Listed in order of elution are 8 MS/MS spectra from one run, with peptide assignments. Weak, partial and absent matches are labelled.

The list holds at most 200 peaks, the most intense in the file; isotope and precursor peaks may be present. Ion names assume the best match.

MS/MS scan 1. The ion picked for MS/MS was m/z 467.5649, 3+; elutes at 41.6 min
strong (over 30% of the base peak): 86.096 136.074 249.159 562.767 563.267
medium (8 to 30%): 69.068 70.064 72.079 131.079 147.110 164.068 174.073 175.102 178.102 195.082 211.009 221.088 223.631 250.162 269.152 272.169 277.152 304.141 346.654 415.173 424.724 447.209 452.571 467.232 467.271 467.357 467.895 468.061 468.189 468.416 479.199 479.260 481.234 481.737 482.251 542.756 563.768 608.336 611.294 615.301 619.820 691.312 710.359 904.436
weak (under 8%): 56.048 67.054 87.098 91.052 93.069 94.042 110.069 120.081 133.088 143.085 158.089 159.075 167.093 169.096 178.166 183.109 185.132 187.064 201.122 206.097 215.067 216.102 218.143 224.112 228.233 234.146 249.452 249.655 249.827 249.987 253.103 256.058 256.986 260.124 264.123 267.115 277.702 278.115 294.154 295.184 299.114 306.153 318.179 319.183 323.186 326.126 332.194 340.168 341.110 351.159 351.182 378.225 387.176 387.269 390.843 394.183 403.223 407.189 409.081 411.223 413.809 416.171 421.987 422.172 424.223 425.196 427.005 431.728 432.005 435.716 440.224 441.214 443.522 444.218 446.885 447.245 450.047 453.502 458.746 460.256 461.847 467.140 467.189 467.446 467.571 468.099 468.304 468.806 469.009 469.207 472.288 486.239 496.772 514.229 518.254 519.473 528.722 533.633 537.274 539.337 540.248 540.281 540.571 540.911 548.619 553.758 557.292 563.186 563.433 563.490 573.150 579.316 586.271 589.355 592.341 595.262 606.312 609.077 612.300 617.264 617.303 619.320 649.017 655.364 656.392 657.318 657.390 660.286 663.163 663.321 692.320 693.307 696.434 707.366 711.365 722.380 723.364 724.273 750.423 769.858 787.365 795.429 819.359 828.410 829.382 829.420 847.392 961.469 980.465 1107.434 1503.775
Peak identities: 72.079 is imm V, 86.096 is imm L/I, 87.098 is imm L/I 13C, 110.069 is imm H, 136.074 is imm Y, 158.089 is y1-NH3+, 249.159 is a2+, 277.152 is b2+, 294.154 is internal-GHV, 306.153 is y2+, 444.218 is y8-NH3++, 481.234 is y9++, 540.248 is y4+, 562.767 is y10++, 563.267 is y10++ 13C, 563.768 is y10++ 13C2, 611.294 is y5+, 612.300 is y5+ 13C, 619.320 is y11++, 663.321 is a6+, 691.312 is b6+, 692.320 is b6+ 13C, 710.359 is y6+, 711.365 is y6+ 13C, 904.436 is y8+, 961.469 is y9+
Ranking:
1. YIYGGHVAAYMR	almost certain, 99%
Modified residues: none
Molecular formula: C65H93N17O16S
Error: +1.6 ppm
Protein: 60S ribosomal protein L5 (L484_020380, W9RF78)
Protein positions: 202-213

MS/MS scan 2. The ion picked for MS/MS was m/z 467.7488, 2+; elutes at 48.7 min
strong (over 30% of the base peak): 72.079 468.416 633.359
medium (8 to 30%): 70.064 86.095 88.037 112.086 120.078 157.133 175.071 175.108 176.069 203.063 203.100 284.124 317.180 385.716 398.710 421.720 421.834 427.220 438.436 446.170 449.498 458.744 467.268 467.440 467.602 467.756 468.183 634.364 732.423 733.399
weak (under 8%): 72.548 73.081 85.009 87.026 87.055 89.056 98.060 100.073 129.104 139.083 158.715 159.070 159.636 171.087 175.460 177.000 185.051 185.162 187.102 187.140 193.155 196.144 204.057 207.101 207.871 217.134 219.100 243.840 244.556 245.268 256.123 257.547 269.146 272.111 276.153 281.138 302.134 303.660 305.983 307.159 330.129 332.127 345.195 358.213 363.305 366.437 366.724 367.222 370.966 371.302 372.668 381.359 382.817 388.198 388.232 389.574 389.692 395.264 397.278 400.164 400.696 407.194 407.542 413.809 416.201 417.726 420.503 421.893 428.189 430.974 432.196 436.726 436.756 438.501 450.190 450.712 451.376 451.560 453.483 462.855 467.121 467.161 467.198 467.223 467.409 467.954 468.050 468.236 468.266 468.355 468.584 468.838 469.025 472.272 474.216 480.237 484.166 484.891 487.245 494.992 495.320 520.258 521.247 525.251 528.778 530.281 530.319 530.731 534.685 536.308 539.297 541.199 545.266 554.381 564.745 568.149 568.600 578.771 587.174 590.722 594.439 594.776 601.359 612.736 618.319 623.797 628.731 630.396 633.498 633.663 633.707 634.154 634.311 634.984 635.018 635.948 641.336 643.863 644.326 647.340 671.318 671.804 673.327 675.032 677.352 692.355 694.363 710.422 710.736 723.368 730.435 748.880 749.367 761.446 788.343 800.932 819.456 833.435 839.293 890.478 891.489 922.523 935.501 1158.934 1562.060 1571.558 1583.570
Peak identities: 70.064 is imm P, 72.079 is imm V, 86.095 is imm L/I, 88.037 is a1+, 120.078 is imm F, 175.071 is a2+, 203.063 is b2+, 276.153 is y2+, 284.124 is b3-H2O+, 302.134 is b3+, 317.180 is y5++, 358.213 is internal-PFL, 366.724 is y6++, 458.744 is prec-H2O++, 536.308 is y4+, 633.359 is y5+, 641.336 is b6-H2O+, 732.423 is y6+, 819.456 is y7+
Ranking:
1. DSVPFLEK	more likely than not, 65%

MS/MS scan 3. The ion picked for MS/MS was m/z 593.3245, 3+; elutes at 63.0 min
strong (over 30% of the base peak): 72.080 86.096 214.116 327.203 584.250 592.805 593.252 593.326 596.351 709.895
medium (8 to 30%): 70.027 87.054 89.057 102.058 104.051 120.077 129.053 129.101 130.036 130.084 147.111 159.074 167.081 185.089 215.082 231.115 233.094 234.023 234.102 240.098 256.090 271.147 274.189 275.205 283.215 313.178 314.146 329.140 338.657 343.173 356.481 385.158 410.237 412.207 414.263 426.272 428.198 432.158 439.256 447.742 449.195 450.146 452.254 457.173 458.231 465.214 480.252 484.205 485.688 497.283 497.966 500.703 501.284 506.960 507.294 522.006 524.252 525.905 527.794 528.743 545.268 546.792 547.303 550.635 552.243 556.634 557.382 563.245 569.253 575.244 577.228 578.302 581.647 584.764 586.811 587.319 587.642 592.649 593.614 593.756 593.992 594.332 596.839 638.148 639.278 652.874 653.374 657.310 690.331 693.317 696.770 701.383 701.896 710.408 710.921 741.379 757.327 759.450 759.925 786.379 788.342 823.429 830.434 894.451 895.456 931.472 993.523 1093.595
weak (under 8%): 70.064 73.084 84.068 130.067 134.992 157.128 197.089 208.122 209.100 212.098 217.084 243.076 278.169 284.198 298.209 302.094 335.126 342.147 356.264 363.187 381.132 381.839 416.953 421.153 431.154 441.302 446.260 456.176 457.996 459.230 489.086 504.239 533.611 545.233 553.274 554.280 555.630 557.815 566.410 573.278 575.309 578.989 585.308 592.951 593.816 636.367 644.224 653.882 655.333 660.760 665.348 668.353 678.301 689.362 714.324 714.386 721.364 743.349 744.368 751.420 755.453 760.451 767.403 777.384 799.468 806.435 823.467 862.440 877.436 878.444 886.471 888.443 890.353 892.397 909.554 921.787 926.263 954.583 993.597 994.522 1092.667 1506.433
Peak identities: 72.080 is imm V, 73.084 is imm V 13C, 86.096 is imm L/I, 87.054 is imm N, 104.051 is imm M, 129.101 is y1-H2O+, 130.084 is y1-NH3+, 147.111 is y1+, 233.094 is a2+, 243.076 is b2-H2O+, 275.205 is y2+, 298.209 is internal-VVV, 329.140 is internal-NDV, 342.147 is b3-H2O+, 356.264 is y3-H2O+, 412.207 is y7++, 447.742 is y8++, 457.173 is b4-NH3+, 546.792 is y10++, 587.642 is prec-NH3+++, 596.351 is y11++, 652.874 is y12++, 653.374 is y12++ 13C, 701.383 is y13-NH3++, 709.895 is y13++, 759.450 is y14++, 767.403 is b7-H2O+, 823.429 is y7+, 877.436 is y8-NH3+, 878.444 is y8-NH3+ 13C, 894.451 is y8+, 895.456 is y8+ 13C, 993.523 is y9+, 994.522 is y9+ 13C
Ranking:
1. EMVNLVVVAGYNDVKK	almost certain, 99%
Modified residues: none
Molecular formula: C79H132N20O24S
Error: +4.1 ppm
Protein: Sucrose synthase (L484_011123, W9QMM2)
Protein positions: 505-520

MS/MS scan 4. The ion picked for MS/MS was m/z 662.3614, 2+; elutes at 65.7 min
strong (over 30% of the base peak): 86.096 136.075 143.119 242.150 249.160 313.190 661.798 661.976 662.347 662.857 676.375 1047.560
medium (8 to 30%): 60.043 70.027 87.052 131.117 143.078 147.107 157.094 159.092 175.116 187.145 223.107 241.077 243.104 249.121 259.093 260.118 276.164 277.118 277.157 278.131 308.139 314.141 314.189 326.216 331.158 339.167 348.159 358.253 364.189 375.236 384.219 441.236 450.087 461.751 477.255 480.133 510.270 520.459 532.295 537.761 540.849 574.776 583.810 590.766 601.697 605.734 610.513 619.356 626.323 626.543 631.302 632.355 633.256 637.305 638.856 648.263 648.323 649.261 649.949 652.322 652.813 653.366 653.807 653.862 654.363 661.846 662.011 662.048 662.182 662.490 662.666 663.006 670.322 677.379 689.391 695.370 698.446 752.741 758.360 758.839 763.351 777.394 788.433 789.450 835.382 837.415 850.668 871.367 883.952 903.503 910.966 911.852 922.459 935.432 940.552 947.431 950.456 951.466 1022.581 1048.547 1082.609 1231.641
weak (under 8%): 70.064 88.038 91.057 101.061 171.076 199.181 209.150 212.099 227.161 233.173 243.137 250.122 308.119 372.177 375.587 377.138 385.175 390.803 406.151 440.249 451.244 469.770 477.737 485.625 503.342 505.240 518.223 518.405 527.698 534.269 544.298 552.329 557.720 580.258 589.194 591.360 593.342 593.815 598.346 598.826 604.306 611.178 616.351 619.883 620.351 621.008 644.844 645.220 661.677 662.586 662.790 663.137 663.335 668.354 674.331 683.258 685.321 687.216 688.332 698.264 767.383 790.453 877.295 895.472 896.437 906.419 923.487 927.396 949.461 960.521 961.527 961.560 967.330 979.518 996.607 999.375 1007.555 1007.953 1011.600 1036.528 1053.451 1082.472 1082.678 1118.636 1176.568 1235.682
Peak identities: 60.043 is imm S, 86.096 is imm L/I, 136.075 is imm Y, 175.116 is y1+, 249.160 is a2+, 277.157 is b2+, 364.189 is b3+, 375.236 is y3+, 518.223 is b5-NH3+, 619.356 is y5+, 631.302 is b6-NH3+, 648.323 is b6+, 676.375 is y6+, 677.379 is y6+ 13C, 688.332 is b7-NH3+, 789.450 is y7+, 790.453 is y7+ 13C, 903.503 is y8+, 949.461 is b9+, 960.521 is y9+, 961.527 is y9+ 13C, 1036.528 is b10+, 1047.560 is y10+
Ranking:
1. LYSGNLGMISLR	almost certain, 99%
Modified residues: none
Molecular formula: C58H98N16O17S
Error: +5.0 ppm
Protein: alanine--glyoxylate transaminase (L484_020105, W9RBE3)
Protein positions: 185-196

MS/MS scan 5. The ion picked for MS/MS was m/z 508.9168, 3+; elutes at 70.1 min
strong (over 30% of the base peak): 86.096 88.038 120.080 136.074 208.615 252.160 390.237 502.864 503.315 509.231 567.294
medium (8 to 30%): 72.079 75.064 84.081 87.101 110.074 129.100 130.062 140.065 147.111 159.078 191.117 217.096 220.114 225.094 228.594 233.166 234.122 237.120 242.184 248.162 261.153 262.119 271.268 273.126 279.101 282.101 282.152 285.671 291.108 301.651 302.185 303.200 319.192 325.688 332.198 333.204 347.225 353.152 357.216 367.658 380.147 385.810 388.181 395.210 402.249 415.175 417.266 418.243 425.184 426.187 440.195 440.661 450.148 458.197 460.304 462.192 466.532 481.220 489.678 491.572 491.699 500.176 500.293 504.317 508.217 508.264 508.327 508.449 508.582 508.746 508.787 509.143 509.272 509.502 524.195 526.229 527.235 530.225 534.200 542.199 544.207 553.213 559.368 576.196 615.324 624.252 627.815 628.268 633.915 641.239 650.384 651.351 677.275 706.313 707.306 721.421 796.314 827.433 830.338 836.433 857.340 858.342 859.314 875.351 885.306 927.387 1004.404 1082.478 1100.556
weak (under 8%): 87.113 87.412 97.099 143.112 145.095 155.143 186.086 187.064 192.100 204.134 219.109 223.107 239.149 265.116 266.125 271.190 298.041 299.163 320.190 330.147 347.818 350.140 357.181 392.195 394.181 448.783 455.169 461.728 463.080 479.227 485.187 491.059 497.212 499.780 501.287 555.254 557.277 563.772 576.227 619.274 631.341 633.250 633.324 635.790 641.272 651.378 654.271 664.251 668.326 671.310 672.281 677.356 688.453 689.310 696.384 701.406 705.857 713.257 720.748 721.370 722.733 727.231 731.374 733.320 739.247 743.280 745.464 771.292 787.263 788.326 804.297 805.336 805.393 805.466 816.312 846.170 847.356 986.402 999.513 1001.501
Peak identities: 84.081 is imm K-NH3, 86.096 is imm L/I, 88.038 is imm D, 120.080 is imm F, 129.100 is y1-H2O+, 136.074 is imm Y, 147.111 is y1+, 234.122 is a2+, 248.162 is y2+, 252.160 is y5++, 262.119 is b2+, 319.192 is y3+, 332.198 is internal-AFI, 390.237 is y4+, 425.184 is b3+, 426.187 is b3+ 13C, 503.315 is y5+, 504.317 is y5+ 13C, 526.229 is b4+, 527.235 is b4+ 13C, 650.384 is y6+, 705.857 is y12++, 721.421 is y7+, 836.433 is y8+, 847.356 is a7+, 857.340 is b7-H2O+, 858.342 is b7-H2O+ 13C, 875.351 is b7+, 999.513 is y9+, 1004.404 is b8-H2O+, 1100.556 is y10+
Ranking:
1. NFYTYDAFIAATK	almost certain, 99%
Modified residues: none
Molecular formula: C73H101N15O21
Error: -0.7 ppm

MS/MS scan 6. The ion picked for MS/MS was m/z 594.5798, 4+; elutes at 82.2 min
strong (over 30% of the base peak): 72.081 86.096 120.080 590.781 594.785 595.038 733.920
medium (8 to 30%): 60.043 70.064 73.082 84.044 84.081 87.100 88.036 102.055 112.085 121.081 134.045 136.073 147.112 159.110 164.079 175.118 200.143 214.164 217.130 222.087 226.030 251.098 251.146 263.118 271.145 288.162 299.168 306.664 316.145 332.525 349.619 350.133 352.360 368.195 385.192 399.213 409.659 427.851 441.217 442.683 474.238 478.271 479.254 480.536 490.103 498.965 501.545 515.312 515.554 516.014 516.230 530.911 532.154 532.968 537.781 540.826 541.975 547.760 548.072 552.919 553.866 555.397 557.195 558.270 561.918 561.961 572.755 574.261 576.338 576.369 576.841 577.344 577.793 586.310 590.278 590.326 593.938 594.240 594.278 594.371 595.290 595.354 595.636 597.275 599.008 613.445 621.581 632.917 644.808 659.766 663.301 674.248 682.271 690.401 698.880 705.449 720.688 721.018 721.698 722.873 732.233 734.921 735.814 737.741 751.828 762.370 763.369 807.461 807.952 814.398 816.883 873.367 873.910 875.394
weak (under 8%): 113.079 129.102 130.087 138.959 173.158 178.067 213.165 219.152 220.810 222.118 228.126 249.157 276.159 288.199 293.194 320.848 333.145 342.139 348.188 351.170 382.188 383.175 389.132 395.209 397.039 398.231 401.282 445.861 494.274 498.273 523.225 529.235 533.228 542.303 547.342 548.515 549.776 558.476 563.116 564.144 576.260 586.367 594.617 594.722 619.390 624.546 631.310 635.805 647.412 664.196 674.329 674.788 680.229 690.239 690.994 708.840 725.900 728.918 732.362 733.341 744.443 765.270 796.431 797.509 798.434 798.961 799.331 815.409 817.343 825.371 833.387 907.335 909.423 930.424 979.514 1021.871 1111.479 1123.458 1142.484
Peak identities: 60.043 is imm S, 70.064 is imm P, 72.081 is imm V, 84.044 is imm E-H2O, 84.081 is imm K-NH3, 86.096 is imm L/I, 102.055 is imm E, 120.080 is imm F, 175.118 is y1+, 288.199 is y2+, 293.194 is y5++, 350.133 is internal-FSD, 401.282 is y3+, 516.230 is b4+, 540.826 is y9++, 576.338 is y10++, 576.841 is y10++ 13C, 577.344 is y10++ 13C2, 663.301 is b5+, 690.401 is y12++, 733.920 is y13++, 762.370 is b6+, 763.369 is b6+ 13C, 798.434 is y14-H2O++, 807.461 is y14++, 909.423 is b7+, 1111.479 is b9+
Ranking:
1. KEEEFVFSDIAERPIPSLLR	highly likely, 90%
Modified residues: none
Molecular formula: C108H171N27O33
Error: +15.5 ppm
Protein: Aminopeptidase N (L484_024255, W9QHB9)
Protein positions: 592-611

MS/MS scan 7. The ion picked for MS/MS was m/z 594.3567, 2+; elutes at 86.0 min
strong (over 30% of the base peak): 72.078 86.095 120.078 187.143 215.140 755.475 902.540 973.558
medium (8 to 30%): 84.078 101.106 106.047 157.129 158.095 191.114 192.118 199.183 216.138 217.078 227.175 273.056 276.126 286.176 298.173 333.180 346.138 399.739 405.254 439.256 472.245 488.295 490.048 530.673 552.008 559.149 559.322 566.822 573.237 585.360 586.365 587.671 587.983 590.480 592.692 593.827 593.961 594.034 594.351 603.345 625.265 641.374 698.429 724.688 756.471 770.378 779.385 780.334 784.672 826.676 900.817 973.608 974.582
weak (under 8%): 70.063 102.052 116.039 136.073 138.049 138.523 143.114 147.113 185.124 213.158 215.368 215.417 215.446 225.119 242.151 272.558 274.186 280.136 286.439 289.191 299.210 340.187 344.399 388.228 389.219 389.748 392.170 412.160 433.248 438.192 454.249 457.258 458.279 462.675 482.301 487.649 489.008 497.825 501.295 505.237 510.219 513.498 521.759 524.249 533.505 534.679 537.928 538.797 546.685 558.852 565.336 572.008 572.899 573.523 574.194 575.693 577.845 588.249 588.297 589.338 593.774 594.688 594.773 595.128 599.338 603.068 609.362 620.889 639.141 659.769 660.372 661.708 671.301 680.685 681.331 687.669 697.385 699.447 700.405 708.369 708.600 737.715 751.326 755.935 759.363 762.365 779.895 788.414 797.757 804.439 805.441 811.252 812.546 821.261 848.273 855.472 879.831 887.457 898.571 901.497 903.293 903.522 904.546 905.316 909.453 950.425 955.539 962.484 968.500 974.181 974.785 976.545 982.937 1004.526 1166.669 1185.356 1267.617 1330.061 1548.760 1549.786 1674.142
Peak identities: 70.063 is imm P, 86.095 is imm L/I, 101.106 is imm K, 120.078 is imm F, 147.113 is y1+, 187.143 is a2+, 215.140 is b2+, 286.176 is b3+, 389.219 is internal-LAFG, 405.254 is a4+, 433.248 is b4+, 439.256 is internal-PILD, 585.360 is y5+, 586.365 is y5+ 13C, 603.345 is b6+, 700.405 is b7+, 755.475 is y7+, 902.540 is y8+, 973.558 is y9+
Ranking:
1. TLAFGIPILDK	highly likely, 90%
Modified residues: none
Molecular formula: C57H94N12O15
Error: +2.3 ppm
Protein: DEAD-box ATP-dependent RNA helicase 53 (L484_017721, W9T057)
Protein positions: 153-163

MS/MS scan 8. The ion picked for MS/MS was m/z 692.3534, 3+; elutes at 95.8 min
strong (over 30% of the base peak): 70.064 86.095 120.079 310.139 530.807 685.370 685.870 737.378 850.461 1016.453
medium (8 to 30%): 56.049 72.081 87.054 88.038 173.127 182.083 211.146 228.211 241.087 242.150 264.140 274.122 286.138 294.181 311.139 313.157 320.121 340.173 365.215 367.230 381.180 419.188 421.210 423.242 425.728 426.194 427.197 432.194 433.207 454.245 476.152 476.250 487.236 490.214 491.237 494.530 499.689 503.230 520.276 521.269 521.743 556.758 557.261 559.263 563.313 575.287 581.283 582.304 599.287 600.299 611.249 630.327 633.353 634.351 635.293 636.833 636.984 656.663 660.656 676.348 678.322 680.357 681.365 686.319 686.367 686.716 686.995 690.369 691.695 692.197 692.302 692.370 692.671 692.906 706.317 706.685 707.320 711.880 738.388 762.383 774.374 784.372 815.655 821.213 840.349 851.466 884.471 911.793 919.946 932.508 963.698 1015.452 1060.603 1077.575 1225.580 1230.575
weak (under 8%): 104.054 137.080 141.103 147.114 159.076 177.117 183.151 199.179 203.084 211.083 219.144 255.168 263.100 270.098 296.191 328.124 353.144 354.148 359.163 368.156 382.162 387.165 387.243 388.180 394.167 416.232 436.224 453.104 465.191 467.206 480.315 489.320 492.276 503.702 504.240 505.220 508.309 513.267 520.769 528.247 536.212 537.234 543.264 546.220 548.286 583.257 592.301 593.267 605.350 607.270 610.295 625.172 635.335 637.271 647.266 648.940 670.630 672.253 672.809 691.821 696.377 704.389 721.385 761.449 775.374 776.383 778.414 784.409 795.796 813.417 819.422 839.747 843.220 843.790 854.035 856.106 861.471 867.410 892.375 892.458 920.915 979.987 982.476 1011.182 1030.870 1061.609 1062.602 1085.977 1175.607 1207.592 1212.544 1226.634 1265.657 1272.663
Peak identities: 70.064 is imm P, 72.081 is imm V, 86.095 is imm L/I, 88.038 is imm D, 104.054 is imm M, 120.079 is imm F, 147.114 is y1+, 242.150 is internal-GIA, 263.100 is b2+, 274.122 is internal-AMA, 286.138 is internal-DGI, 294.181 is y2+, 310.139 is internal-PPD, 311.139 is internal-PPD 13C, 320.121 is b3+, 365.215 is y3+, 425.728 is y8++, 433.207 is b4+, 476.250 is y4-H2O+, 480.315 is internal-PILGV, 504.240 is b5+, 520.276 is internal-PPDPI, 530.807 is y10++, 581.283 is y5+, 633.353 is internal-PPDPIL, 635.293 is b6+, 636.833 is y12++, 676.348 is y13-H2O++, 678.322 is a7+, 680.357 is y6+, 685.370 is y13++, 685.870 is y13++ 13C, 686.367 is y13++ 13C2, 706.317 is b7+, 707.320 is b7+ 13C, 711.880 is y14-H2O++, 737.378 is y7+, 813.417 is y16-NH3++, 850.461 is y8+, 851.466 is y8+ 13C, 1015.452 is b10+, 1060.603 is y10+, 1061.609 is y10+ 13C, 1175.607 is y11+, 1207.592 is b12-H2O+, 1225.580 is b12+, 1272.663 is y12+
Ranking:
1. FDGIAMAPPDPILGVSEAFK	almost certain, 99%
Modified residues: none
Molecular formula: C96H147N21O28S
Error: -3.0 ppm
Protein: Aspartate aminotransferase (L484_014455, W9QJN2)
Protein positions: 66-85

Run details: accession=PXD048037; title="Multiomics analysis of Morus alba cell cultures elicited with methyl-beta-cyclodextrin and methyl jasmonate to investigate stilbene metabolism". In terms of species, the sample is from Morus alba. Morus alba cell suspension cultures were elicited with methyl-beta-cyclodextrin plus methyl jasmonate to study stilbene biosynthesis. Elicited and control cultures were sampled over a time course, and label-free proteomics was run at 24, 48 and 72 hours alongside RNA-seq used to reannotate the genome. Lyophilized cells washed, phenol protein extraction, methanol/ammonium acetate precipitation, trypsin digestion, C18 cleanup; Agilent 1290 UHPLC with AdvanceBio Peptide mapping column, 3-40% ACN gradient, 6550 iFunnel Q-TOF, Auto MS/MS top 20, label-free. Sample conditions: material: suspension culture cells; extract: total protein, phenol extraction, tryptic digest; time: 24 h. The proteins were cleaved with trypsin. The peptide ions were fragmented by CID; the mass spectrometer was 6550 iFunnel Q-TOF LC/MS.